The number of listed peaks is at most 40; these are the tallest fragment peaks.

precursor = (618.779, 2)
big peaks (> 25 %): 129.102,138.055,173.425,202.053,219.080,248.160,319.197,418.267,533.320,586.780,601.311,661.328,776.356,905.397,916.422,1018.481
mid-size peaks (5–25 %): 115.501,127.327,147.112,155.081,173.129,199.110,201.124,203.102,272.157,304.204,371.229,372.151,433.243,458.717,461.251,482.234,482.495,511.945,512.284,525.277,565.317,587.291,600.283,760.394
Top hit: AM(ox)IEDAEQTGR
Estimated confidence: confident
PTMs: oxidation on M2 | Formula: C48H81N15O21S | Bonds covered: 5 of 10 | From protein: Cysteine synthase (cysK, A0ABV1D1Q1) | Measured neutral mass: 1235.543 Da | Order not shown by the fragments: A1-M2, A6-E7, Q8-R11
Peak annotations: b2-CH4SO = 155.08; b2 = 219.08; y4 = 461.25; prec-CH4SO 2+ = 586.78; y6 = 661.33; y7 = 776.36; y8 = 905.40; y9 = 1018.48

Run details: The sample: material: cell lysate; treatment: vehicle (DMSO); time: 4 h. Digested with trypsin. Which instrument? Orbitrap Fusion.